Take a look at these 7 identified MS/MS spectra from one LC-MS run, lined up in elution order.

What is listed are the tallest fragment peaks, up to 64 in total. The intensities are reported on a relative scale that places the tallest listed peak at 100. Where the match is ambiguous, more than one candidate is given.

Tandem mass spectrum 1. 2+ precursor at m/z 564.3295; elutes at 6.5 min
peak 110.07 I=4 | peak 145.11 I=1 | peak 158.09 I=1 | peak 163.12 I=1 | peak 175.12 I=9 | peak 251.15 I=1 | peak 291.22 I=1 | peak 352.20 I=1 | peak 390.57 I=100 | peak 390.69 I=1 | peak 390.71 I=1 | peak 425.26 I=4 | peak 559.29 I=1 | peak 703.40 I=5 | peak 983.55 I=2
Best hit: (itraq4)-NK(itraq4)GDLHR, probability 90%
Fragment ions: 110.07 immonium H; 145.11 tag ion; 158.09 y1-NH3; 175.12 y1; 352.20 b4^2; 425.26 y3; 703.40 b4

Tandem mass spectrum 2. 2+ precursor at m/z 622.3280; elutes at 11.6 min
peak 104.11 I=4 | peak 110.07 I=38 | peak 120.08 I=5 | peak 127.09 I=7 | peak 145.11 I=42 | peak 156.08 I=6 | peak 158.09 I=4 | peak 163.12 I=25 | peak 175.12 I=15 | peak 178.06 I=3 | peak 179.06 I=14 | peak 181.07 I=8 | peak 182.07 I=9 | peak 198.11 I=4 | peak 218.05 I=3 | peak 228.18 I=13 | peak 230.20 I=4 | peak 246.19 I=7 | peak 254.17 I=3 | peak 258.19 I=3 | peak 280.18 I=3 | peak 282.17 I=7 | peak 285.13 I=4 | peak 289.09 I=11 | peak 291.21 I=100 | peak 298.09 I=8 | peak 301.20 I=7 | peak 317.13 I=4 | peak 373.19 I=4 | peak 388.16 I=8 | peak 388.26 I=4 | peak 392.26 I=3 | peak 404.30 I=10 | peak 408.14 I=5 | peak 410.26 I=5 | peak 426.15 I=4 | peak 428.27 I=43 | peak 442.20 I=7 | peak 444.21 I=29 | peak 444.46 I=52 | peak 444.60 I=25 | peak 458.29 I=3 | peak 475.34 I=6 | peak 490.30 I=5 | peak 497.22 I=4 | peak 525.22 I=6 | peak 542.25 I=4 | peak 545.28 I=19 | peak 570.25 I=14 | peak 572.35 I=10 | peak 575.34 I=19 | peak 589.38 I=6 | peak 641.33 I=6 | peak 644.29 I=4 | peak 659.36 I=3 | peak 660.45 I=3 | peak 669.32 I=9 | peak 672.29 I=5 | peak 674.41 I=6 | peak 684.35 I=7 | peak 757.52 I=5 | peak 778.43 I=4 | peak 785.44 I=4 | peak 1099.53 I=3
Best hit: (itraq4)-HC(cam)QVFHK(itraq4), probability 99%
Fragment ions: 110.07 immonium H; 120.08 immonium F; 145.11 tag ion; 254.17 a1; 282.17 b1; 291.21 y1; 388.16 internal-C(cam)QV; 410.26 y2-H2O; 428.27 y2; 442.20 b2; 570.25 b3; 575.34 y3; 641.33 a4; 669.32 b4; 674.41 y4; 785.44 y5-NH3

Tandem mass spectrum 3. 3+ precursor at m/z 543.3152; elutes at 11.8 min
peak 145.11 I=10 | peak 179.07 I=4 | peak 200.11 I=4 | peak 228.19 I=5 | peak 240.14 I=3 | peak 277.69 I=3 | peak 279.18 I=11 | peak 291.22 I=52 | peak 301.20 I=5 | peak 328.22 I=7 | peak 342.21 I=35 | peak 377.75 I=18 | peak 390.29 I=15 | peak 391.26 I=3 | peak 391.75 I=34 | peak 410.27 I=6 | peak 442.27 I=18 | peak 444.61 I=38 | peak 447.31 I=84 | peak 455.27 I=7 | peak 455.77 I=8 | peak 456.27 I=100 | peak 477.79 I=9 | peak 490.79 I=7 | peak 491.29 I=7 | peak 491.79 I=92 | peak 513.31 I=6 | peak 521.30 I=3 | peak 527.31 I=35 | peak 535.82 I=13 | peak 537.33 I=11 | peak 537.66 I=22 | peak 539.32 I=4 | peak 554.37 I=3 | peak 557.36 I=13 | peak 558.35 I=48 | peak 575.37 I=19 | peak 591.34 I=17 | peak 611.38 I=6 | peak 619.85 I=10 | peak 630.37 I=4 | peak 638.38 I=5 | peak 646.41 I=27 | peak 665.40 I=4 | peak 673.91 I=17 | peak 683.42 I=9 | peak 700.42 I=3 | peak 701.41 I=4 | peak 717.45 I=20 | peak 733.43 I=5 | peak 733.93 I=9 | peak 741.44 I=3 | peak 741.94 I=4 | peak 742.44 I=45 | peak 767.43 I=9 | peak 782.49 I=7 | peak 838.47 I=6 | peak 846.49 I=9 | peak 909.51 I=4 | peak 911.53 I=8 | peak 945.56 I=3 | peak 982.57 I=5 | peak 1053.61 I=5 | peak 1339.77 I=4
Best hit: (itraq4)-HK(itraq4)EVEAAQGVK(itraq4), probability 99%
Fragment ions: 145.11 tag ion; 200.11 internal-AQ; 277.69 b2^2; 291.22 y1; 342.21 b3^2; 390.29 y2; 391.75 b4^2; 447.31 y3; 456.27 b5^2; 491.79 b6^2; 527.31 b7^2; 537.33 precursor-H2O^3; 537.66 precursor-NH3^3; 554.37 b2; 557.36 y4-H2O; 558.35 y4-NH3; 575.37 y4; 591.34 b8^2; 619.85 b9^2; 630.37 internal-K(itraq4)EVE; 646.41 y5; 673.91 y10^2; 683.42 b3; 700.42 y6-NH3; 717.45 y6; 782.49 b4; 846.49 y7; 911.53 b5; 945.56 y8; 982.57 b6; 1053.61 b7

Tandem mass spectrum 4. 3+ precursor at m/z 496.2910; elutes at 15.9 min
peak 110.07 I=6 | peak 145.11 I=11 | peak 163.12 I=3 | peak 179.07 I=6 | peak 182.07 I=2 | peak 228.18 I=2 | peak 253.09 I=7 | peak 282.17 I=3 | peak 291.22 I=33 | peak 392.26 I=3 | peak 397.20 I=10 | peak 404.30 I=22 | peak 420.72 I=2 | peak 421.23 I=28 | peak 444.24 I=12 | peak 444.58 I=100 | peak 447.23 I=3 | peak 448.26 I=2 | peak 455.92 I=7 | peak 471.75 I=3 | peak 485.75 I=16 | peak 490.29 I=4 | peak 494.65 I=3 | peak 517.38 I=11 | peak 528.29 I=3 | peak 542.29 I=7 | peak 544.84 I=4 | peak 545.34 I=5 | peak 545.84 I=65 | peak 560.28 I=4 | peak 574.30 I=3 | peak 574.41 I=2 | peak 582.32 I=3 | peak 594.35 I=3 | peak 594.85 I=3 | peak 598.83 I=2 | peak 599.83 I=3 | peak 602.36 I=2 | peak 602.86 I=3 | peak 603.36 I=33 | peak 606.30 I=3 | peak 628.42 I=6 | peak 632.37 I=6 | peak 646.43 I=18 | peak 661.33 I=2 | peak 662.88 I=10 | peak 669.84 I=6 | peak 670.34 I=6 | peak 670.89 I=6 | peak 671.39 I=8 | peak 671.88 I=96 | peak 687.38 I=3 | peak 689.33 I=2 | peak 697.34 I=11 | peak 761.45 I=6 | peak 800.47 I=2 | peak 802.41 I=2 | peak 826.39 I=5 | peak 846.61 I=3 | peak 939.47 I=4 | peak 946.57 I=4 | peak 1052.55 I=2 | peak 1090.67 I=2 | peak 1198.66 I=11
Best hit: (itraq4)-HDGK(itraq4)DEIIK(itraq4), probability 99%
Fragment ions: 110.07 immonium H; 145.11 tag ion; 282.17 b1; 291.22 y1; 397.20 b2; 404.30 y2; 421.23 b5^2; 485.75 b6^2; 490.29 precursor-H2O^3; 517.38 y3; 542.29 b7^2; 545.84 y7^2; 560.28 internal-DGK(itraq4)D; 574.30 internal-GK(itraq4)DE; 594.35 y8-H2O^2; 594.85 y8-NH3^2; 598.83 b8^2; 603.36 y8^2; 628.42 y4-H2O; 646.43 y4; 761.45 y5; 1090.67 y7

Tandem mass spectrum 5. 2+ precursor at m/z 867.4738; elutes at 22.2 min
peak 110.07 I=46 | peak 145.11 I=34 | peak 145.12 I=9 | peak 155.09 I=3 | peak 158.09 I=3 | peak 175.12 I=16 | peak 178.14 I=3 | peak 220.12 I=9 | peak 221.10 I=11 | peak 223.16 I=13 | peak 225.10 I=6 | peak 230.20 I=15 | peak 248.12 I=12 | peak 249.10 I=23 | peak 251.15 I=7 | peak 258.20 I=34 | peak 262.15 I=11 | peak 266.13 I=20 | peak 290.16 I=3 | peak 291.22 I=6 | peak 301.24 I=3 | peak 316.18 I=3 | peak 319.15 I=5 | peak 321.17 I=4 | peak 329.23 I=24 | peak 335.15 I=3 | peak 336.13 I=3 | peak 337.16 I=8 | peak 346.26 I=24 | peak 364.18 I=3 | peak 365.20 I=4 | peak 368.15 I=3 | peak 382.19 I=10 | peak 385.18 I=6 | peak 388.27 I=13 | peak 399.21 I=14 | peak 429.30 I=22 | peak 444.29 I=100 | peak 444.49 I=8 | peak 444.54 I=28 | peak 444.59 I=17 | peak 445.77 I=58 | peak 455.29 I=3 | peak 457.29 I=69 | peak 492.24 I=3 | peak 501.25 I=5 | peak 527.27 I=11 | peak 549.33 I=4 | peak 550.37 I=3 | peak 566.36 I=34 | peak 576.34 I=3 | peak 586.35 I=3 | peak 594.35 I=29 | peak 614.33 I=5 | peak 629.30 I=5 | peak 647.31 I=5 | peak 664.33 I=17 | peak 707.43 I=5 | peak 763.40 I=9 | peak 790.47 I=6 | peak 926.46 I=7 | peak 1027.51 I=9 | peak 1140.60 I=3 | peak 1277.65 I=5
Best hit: (itraq4)-LAQHITYVHQHSR, probability 99%
Fragment ions: 110.07 immonium H; 145.11 tag ion; 158.09 y1-NH3; 175.12 y1; 223.16 internal-HI-CO; 225.10 internal-HS; 230.20 a1; 251.15 internal-HI; 258.20 b1; 262.15 y2; 266.13 internal-QH; 301.24 a2; 329.23 b2; 337.16 internal-AQH; 365.20 internal-VHQ; 382.19 y3-NH3; 399.21 y3; 429.30 a3; 457.29 b3; 501.25 internal-TYVH; 527.27 y4; 566.36 a4; 576.34 b4-H2O; 594.35 b4; 647.31 y5-NH3; 664.33 y5; 707.43 b5; 763.40 y6; 790.47 b6-H2O; 926.46 y7; 1027.51 y8; 1140.60 y9; 1277.65 y10

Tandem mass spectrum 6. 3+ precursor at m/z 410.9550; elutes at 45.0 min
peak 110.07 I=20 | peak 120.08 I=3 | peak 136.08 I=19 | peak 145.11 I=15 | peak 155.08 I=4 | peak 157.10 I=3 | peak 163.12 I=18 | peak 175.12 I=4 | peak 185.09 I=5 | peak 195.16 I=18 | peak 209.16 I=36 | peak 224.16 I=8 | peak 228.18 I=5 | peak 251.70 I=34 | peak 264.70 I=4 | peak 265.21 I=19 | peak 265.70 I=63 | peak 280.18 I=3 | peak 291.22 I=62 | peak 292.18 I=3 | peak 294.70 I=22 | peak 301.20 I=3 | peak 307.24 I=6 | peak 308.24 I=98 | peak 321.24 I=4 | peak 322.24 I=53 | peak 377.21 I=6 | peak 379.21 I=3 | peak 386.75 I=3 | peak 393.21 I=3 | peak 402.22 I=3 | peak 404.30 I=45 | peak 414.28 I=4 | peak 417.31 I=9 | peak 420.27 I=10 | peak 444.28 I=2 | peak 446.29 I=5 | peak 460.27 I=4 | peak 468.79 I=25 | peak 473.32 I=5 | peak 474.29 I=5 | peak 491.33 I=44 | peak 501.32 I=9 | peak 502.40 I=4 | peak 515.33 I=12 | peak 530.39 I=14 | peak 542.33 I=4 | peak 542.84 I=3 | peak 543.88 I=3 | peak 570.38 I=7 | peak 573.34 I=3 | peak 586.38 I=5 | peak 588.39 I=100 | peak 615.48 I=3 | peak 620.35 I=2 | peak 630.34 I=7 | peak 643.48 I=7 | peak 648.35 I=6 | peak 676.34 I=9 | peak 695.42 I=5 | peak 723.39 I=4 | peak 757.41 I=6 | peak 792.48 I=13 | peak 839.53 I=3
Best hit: (itraq4)-K(itraq4)LLPSLK(itraq4), probability 99%
Fragment ions: 145.11 tag ion; 157.10 internal-PS-CO; 185.09 internal-PS; 209.16 b1^2; 265.70 b2^2; 291.22 y1; 294.70 y4^2; 322.24 b3^2; 404.30 y2; 414.28 b5^2; 417.31 b1; 473.32 y3-H2O; 491.33 y3; 502.40 a2; 530.39 b2; 570.38 y4-H2O; 588.39 y4; 615.48 a3; 643.48 b3

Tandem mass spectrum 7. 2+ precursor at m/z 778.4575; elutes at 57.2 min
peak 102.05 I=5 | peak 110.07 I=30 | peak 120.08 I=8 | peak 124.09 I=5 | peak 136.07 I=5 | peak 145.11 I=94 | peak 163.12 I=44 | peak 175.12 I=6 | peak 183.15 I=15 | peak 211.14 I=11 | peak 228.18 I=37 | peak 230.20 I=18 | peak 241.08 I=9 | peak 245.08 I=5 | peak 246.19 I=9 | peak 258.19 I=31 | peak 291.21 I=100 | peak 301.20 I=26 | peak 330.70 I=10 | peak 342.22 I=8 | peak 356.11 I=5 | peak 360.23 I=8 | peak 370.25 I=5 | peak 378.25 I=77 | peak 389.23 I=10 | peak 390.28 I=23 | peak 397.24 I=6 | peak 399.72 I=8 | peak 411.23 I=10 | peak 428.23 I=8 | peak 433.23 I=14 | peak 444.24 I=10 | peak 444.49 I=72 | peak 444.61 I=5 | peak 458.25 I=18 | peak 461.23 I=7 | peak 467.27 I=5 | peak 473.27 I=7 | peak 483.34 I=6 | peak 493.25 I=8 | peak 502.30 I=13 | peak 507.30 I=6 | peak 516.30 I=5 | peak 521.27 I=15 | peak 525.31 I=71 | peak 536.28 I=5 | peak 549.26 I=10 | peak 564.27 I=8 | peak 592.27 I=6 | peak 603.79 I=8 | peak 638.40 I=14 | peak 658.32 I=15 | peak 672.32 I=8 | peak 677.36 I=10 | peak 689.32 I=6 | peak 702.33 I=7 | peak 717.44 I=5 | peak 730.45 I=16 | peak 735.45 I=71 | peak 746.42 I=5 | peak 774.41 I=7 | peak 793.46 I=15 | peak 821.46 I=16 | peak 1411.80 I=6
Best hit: (itraq4)-LMC(cam)K(itraq4)PIFSK(itraq4), probability 99%
Fragment ions: 120.08 immonium F; 145.11 tag ion; 183.15 internal-PI-CO; 211.14 internal-PI; 230.20 a1; 258.19 b1; 291.21 y1; 360.23 y2-H2O; 370.25 internal-K(itraq4)P; 378.25 y2; 389.23 b2; 411.23 b4^2; 433.23 internal-C(cam)K(itraq4); 483.34 internal-K(itraq4)PI; 507.30 y3-H2O; 516.30 b6^2; 521.27 a3; 525.31 y3; 549.26 b3; 564.27 internal-MC(cam)K(itraq4); 638.40 y4; 717.44 y5-H2O; 735.45 y5; 793.46 a4; 821.46 b4

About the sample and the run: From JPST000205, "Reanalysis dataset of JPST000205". Organism of origin: Homo sapiens. Quantitative proteomics comparing a metastatic clone of the colorectal cancer cell line HCT116 with its non-metastatic parent clone. Samples were iTRAQ 4-plex labelled (metastatic: 116/117. iTRAQ 4-plex labelled peptides from HCT116 clones, SCX fractionation, reversed-phase LC-MS/MS on LTQ Orbitrap Velos with HCD (and CID) fragmentation. Sample conditions: strain: HCT116; material: cells; health: colorectal cancer; itraq mix: metastatic clone (116, 117) vs non-metastatic parent clone (114, 115). The peptides result from digestion with trypsin. Which instrument? LTQ Orbitrap Velos.